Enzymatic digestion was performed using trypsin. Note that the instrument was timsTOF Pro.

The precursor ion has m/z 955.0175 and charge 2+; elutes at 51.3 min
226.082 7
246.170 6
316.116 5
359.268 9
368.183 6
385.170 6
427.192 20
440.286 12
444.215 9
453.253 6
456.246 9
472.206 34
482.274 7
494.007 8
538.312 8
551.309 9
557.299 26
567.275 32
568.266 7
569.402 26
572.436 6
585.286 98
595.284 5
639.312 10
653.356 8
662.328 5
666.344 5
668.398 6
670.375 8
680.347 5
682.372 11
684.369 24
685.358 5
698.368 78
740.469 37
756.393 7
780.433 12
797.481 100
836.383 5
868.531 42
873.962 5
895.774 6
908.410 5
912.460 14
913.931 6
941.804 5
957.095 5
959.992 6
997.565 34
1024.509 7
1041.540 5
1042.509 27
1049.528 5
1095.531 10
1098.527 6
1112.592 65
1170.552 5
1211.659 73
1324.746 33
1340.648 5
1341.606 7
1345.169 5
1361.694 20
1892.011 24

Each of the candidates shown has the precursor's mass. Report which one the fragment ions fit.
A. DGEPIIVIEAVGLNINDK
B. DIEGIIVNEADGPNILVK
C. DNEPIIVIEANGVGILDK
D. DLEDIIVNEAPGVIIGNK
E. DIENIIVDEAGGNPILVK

E: DIENIIVDEAGGNPILVK.

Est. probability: 99%
Fragment annotation:
316.116  internal DEA
359.268  y3
440.286  internal NIIV
472.206  b4
567.275  b5-H2O
568.266  b5-NH3
569.402  y5
585.286  b5
670.375  a6
698.368  b6
740.469  y7
797.481  y8
868.531  y9
912.460  b8
997.565  y10
1095.531  b10-NH3
1112.592  y11
1211.659  y12
1324.746  y13
1340.648  b13